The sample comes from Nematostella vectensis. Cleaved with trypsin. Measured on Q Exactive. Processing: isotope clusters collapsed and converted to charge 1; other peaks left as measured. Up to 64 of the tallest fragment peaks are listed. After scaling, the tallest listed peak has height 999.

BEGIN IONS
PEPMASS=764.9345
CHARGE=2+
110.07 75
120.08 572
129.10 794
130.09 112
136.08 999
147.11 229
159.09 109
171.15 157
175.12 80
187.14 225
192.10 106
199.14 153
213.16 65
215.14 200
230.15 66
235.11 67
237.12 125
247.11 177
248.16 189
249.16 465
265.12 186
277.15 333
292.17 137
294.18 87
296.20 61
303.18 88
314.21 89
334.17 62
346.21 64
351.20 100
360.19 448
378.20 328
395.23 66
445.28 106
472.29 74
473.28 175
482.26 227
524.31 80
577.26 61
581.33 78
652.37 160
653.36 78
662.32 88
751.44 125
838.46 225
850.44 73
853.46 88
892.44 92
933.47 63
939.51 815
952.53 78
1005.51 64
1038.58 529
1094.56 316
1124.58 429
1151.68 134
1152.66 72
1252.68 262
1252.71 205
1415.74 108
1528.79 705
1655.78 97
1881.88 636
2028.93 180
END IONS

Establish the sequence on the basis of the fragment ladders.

For precursor m/z 764.9345 and charge 2+: neutral mass 1527.854 Da.

y-ion ladder, read starting at the C-terminus, from H2O plus a proton (19.018):
y1 147.11: +128.09 = K
y2 294.18: +147.07 = F
y3 395.23: +101.05 = T
y4 482.26: +87.03 = S
y5 581.33: +99.07 = V
y6 652.37: +71.04 = A
y7 751.44: +99.07 = V
y8 838.46: +87.02 = S
y9 939.51: +101.05 = T
y10 1038.58: +99.07 = V
y11 1151.68: +113.10 = L/I
y12 1252.71: +101.03 = T
Subtracting the last y ion from MH+: 276.15 = a gap that fits L/I + Y (order open)

b ladder as read from the N-terminus, with a proton (1.007) as the base:
b2 277.15: +276.14 = a gap that fits L/I + Y (order open)
b3 378.20: +101.05 = T

Reading, N- to C-terminus: <276.14>TLVTSVAVSTFK (unresolved stretches are given as masses). Read L as L or I.

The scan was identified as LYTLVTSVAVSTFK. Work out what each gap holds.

The gap of 276.14 is LY, calculated 276.147.
The peptide's calculated mass is 1527.855 Da.

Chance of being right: 99%
Ion assignments:
F immonium: 120.08
y1-H2O: 129.10
y1-NH3: 130.09
Y immonium: 136.08
y1: 147.11
internal-TL-CO: 187.14
internal-LV: 213.16
internal-TL: 215.14
internal-YT-CO: 237.12
internal-YT-H2O: 247.11
a2: 249.16
internal-YT: 265.12
b2: 277.15
y2: 294.18
internal-TLV-H2O: 296.20
internal-TLV: 314.21
b3-H2O: 360.19
b3: 378.20
y3: 395.23
b4-H2O: 473.28
y4: 482.26
y5: 581.33
y6: 652.37
y7: 751.44
y8: 838.46
y9: 939.51
y10: 1038.58
y11: 1151.68
y12: 1252.71